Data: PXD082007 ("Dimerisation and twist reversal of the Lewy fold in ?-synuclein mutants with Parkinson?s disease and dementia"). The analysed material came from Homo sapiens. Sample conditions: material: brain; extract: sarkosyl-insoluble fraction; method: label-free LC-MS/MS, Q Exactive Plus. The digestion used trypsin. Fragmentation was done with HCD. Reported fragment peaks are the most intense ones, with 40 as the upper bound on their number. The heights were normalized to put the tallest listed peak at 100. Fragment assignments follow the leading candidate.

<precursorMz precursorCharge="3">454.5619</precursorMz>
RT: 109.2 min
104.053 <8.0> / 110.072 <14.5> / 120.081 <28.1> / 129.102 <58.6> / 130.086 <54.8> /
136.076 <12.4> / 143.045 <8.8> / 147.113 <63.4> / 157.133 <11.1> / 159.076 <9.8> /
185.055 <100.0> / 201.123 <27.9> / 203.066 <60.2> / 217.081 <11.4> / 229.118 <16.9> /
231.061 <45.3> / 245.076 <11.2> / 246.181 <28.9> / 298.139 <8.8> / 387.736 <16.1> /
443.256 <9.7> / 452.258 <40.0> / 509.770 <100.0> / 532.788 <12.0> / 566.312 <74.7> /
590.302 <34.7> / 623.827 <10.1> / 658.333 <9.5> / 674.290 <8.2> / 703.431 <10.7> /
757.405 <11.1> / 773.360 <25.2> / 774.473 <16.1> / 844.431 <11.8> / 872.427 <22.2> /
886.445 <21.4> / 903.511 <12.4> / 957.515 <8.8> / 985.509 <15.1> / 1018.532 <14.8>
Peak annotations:
imm. M 104.05
y1-H2O 129.10
y1-NH3 130.09
y1 147.11
int(DL-CO) 201.12
a2 203.07
int(DE-CO) 217.08
int(DL) 229.12
b2 231.06
int(DE) 245.08
y2 246.18
y7 2+ 387.74
y8-H2O 2+ 443.26
y8 2+ 452.26
y9 2+ 509.77
y10 2+ 566.31
y11 2+ 623.83
y6 703.43
y8 903.51
y9 1018.53
Call: DDLDEAARMVVK
How sure: firm, 99%
Other contenders: none
Mods: none
Molecular formula: C56H96N16O21S
Monoisotopic mass: 1360.6657 Da
Precursor error: -1.3 ppm
Intensity explained: 63%
Backbone bonds with an ion: 8 of 11
Species: Homo sapiens
Observed mass: 1360.664 Da
Order not shown by the fragments: A7-V10